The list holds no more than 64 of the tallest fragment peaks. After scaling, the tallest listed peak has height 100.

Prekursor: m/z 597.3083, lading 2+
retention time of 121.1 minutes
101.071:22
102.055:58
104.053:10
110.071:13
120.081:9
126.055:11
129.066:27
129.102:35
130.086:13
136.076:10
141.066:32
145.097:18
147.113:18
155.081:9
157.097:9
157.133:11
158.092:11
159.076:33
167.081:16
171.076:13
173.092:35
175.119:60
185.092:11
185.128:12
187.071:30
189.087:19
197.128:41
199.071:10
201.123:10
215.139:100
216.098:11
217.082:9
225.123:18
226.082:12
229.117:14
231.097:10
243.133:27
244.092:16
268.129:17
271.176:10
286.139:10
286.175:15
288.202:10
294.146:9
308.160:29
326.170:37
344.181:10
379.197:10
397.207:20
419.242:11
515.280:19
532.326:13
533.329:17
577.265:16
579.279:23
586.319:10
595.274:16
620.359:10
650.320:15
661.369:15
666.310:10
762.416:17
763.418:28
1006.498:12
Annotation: 102.055 [a1] | 104.053 [imm(M)] | 129.102 [y1-H2O] | 130.086 [y1-NH3] | 147.113 [y1] | 215.139 [a2] | 225.123 [b2-H2O] | 243.133 [b2] | 286.175 [internal ITA] | 294.146 [y2] | 326.170 [b3-H2O] | 344.181 [b3] | 397.207 [b4-H2O] | 577.265 [y5-H2O] | 595.274 [y5] | 666.310 [y6]
Possible sequences: {"EITALAP[Oxidation]STM[Oxidation]K": "moderate"}
Precursor neutral mass: 1192.602 Da

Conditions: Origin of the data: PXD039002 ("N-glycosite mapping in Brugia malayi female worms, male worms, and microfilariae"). Sample source (organism): Brugia malayi. Sample details: material: whole worms; time: adult male; treatment: PNGase F deglycosylation in 18O water; extract: total tryptic peptides (no enrichment). Cleavage enzyme: trypsin. Instrument = Q Exactive.